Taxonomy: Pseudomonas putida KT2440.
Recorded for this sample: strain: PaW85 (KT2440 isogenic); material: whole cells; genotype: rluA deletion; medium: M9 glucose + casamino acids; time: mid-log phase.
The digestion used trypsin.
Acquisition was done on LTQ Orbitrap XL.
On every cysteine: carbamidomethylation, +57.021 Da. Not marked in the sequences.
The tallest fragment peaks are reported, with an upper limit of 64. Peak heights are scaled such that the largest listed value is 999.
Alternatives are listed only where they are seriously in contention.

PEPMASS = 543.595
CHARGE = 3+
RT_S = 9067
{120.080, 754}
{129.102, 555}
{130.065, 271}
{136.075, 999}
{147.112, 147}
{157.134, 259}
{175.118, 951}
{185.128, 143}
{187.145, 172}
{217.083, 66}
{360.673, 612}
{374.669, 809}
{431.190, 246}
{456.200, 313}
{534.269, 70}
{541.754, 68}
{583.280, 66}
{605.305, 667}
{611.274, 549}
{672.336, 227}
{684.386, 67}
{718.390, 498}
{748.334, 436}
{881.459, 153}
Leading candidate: RCFFHYIAFPDR
How sure: very strong
Close rivals: none close
Mods: only the fixed ones; Monoisotopic mass: 1627.7718 Da; Matched intensity: 76%; Bonds covered: 6 of 11; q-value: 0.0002; Measured neutral mass: 1627.763 Da; Order not fixed by the main ion series: R1-F4, F9-D11
Ions assigned: immonium F (120.08), immonium Y (136.08), internal IA-CO (157.13), y1 (175.12), internal IA (185.13), b5 2+ (374.67), internal AFPD (431.19), b6 2+ (456.20), y4 (534.27), a4 (583.28), y5 (605.31), b4 (611.27), y6 (718.39), b5 (748.33), y7 (881.46)